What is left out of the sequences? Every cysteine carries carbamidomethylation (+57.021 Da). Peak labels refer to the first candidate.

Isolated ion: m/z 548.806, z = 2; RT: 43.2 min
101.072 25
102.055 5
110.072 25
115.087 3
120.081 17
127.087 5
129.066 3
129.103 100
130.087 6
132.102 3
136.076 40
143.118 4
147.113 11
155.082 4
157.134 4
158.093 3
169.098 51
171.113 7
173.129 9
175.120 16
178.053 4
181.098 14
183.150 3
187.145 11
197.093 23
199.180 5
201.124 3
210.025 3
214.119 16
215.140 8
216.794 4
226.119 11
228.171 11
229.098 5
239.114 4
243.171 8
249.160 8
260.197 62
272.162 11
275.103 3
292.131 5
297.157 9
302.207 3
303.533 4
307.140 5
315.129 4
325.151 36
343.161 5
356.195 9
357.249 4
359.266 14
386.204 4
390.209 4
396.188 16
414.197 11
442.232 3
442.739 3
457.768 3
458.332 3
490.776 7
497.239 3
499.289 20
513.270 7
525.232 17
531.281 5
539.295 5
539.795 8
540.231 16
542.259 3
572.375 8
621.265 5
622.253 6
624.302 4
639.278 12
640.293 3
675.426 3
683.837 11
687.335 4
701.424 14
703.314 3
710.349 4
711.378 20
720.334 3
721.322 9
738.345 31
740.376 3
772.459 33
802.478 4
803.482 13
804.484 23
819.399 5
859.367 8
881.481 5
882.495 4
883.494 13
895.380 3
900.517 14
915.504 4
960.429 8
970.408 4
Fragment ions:
132.102 y1
260.197 y2
359.266 y3
458.332 y4
572.375 y5
701.424 y6
772.459 y7
900.517 y8
499.289 y9++
197.093 b2
325.151 b3
396.188 b4
525.232 b5
639.278 b6
738.345 b7
243.171 y2-NH3
883.494 y8-NH3
490.776 y9-NH3++
307.140 b3-H2O
621.265 b6-H2O
622.253 b6-NH3
720.334 b7-H2O
721.322 b7-NH3
819.399 b8-H2O
169.098 a2
297.157 a3
497.239 a5
710.349 a7
539.795 p-H2O++
214.119 internal NV
226.119 internal PQ
228.171 internal VK
315.129 internal AEN
343.161 internal ENV
414.197 internal AENV
442.232 internal ENVV
101.072 immonium Q
102.055 immonium E
Proposed peptides:
  [Acetyl]-GPQAENVVKL, probability 0.85
  another sequence or form, probability 0.15
Share of listed intensity explained: 50% | Backbone bonds with an ion: 9 of 9 | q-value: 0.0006

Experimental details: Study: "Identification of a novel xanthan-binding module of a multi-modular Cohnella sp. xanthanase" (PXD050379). This one is from Cohnella sp. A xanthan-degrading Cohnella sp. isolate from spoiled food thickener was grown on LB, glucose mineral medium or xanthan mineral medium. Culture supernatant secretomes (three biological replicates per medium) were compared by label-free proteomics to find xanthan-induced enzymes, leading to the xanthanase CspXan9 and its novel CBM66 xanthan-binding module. Conditions of this sample: strain: 56 VKM B-36720; genome: JAZDQE000000000; material: culture supernatant (secretome); extract: in-gel tryptic digest. The protein sample was treated with trypsin for digestion. Acquired on Q Exactive HF with HCD.